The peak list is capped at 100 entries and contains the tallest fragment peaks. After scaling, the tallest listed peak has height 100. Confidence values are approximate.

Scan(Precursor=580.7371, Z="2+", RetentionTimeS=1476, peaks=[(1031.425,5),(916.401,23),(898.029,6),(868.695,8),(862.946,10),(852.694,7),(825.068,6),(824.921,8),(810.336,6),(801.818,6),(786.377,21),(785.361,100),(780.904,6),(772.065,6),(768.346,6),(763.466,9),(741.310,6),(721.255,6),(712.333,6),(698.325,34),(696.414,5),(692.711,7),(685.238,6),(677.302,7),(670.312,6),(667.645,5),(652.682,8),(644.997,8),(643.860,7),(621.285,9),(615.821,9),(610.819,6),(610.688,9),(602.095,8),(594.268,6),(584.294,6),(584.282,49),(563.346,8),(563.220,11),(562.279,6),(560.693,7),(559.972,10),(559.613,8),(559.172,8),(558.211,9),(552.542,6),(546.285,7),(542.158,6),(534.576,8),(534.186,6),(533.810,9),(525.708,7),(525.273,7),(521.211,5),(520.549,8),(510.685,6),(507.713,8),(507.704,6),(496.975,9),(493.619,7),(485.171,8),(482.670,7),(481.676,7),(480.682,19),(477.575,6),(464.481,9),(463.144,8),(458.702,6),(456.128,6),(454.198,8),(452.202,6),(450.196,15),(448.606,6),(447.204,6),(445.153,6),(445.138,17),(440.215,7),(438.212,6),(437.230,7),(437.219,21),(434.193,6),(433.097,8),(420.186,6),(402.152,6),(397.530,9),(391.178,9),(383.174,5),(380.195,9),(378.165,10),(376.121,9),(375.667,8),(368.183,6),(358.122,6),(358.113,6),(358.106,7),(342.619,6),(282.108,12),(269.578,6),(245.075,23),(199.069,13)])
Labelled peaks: 437.22 is y3; 584.28 is y4; 698.33 is y5; 785.36 is y6; 916.40 is y7; 458.70 is y7 2+; 1031.43 is y8; 245.08 is b2; 376.12 is b3; 463.14 is b4; 420.19 is y3-NH3; 450.20 is y7-NH3 2+; 507.70 is y8-NH3 2+; 358.11 is b3-H2O; 445.14 is b4-H2O; 559.17 is b5-H2O
Possible identities:
1) EDMSNFDRF | 99%
Modified residues: none | Chemical formula: C49H69N13O18S | Calculated mass: 1159.4604 Da | Precursor error: -0.7 ppm | Bond coverage: 6 of 8 | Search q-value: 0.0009 | Protein's organism: Mus musculus | Measured neutral mass: 1159.460 Da

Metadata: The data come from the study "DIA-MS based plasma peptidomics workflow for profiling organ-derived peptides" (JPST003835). The sample originates from Mus musculus. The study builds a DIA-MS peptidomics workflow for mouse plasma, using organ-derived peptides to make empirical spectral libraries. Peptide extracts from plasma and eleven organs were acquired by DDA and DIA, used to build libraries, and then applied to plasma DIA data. Conditions of this sample: material: plasma; extract: endogenous peptide extract. Peptides analyzed as is, no protease digest. The experiment used timsTOF HT as its mass spectrometer.